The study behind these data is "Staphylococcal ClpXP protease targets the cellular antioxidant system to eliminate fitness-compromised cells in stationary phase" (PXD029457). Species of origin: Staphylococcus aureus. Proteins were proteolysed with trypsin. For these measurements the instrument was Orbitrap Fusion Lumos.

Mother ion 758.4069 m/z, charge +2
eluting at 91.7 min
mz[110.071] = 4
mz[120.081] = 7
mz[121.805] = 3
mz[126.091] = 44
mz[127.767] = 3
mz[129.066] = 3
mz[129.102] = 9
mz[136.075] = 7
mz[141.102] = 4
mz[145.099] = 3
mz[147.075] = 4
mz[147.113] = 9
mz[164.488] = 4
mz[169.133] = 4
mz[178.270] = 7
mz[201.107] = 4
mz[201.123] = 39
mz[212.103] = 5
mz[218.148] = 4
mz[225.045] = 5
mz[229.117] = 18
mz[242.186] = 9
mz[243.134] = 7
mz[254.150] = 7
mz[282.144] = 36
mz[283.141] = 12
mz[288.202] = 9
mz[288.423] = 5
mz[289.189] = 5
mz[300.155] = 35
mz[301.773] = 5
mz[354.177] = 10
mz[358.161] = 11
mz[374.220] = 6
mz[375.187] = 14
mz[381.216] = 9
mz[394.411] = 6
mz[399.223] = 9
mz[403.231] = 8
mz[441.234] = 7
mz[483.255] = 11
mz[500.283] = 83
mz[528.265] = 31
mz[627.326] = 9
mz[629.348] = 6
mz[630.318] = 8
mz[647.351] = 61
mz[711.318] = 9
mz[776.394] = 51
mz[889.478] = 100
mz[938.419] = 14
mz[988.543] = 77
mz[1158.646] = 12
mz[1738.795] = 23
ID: DIEK[Acetyl]VIEFPNAAK
Confidence in the match: very likely, 90%
Competing matches: nothing close
Elemental formula: C69H110N16O22
Calculated mass: 1514.7981 Da
Share of listed intensity explained: 79%
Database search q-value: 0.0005
Protein match: Inosine-5'-monophosphate dehydrogenase (guaB, P65169)
Precursor neutral mass: 1514.799 Da
Order taken from the database: D1-I2
Identified fragments: 147.113 [y(1) +K], 218.148 [y(2) +A], 289.189 [y(3) +A], 403.231 [y(4) +N], 500.283 [y(5) +P], 647.351 [y(6) +F], 776.394 [y(7) +E], 889.478 [y(8) +I], 988.543 [y(9) +V], 1158.646 [y(10) +K[Acetyl]], 229.117 [b(2) +DI], 358.161 [b(3) +E], 528.265 [b(4) +K[Acetyl]], 627.326 [b(5) +V], 129.102 [y(1)-H2O], 483.255 [y(5)-NH3], 630.318 [y(6)-NH3], 201.123 [a(2)], 212.103 [int(PN)], 243.134 [int(IE)], 282.144 [int(EK[Acetyl]-H2O)], 283.141 [int(PNA)], 300.155 [int(EK[Acetyl])], 354.177 [int(PNAA)], 399.223 [int(EK[Acetyl]V)], 120.081 [Imm-F], 126.091 [Imm-K(ac)-NH3]